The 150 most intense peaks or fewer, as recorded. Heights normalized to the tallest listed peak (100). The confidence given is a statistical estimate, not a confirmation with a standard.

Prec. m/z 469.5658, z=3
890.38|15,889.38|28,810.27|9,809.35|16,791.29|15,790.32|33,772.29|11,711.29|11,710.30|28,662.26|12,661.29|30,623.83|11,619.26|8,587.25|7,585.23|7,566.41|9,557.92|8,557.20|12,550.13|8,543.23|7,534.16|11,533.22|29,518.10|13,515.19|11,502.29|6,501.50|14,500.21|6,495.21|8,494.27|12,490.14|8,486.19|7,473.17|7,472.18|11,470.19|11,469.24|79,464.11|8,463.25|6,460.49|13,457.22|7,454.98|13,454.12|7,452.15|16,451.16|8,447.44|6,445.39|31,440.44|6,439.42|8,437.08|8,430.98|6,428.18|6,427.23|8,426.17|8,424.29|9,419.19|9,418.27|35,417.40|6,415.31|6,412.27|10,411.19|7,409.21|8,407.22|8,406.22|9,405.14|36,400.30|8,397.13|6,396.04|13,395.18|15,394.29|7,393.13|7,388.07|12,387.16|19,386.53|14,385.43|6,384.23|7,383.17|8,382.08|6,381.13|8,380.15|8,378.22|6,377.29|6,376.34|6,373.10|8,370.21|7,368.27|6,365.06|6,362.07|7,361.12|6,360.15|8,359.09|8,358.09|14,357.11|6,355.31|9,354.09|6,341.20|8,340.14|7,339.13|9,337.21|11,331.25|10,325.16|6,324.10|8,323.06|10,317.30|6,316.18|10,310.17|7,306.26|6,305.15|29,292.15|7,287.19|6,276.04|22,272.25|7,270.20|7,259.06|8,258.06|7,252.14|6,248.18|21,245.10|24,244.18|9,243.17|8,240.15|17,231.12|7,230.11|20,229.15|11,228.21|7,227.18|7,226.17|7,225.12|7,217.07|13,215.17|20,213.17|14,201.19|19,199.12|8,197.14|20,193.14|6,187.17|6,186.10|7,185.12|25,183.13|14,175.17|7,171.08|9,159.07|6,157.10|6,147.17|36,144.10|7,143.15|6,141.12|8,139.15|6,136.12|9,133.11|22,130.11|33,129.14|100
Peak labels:
mz,ion
147.17,y1
248.18,y2
305.15,y3
418.27,y4
533.22,y5
661.29,y6
331.25,y6^2+
790.32,y7
889.38,y8
445.39,y8^2+
566.41,y10^2+
623.83,y11^2+
276.04,b2
405.14,b3
518.10,b4
129.14,y1-H2O
133.11,a1
406.22,b3 isotope
419.19,y4 isotope
534.16,y5 isotope
662.26,y6 isotope
791.29,y7 isotope
890.38,y8 isotope
Possible peptides:
#1 C[Carbamidomethyl]DEIVEKDIGTK: 0.99
Modifications: carbamidomethylation on C1 | Chemical formula: C58H99N15O23S | Precursor error: -0.2 ppm | Matched intensity: 31% | Bond coverage: 11 of 11 | Precursor neutral mass: 1405.676 Da

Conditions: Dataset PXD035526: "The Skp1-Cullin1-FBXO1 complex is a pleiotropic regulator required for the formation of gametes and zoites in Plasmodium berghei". Sample organism: Plasmodium berghei anka. Conditions of this sample: strain: ANKA; extract: anti-HA co-immunoprecipitation. MS2 resolution: low (0.5 m/z tolerance).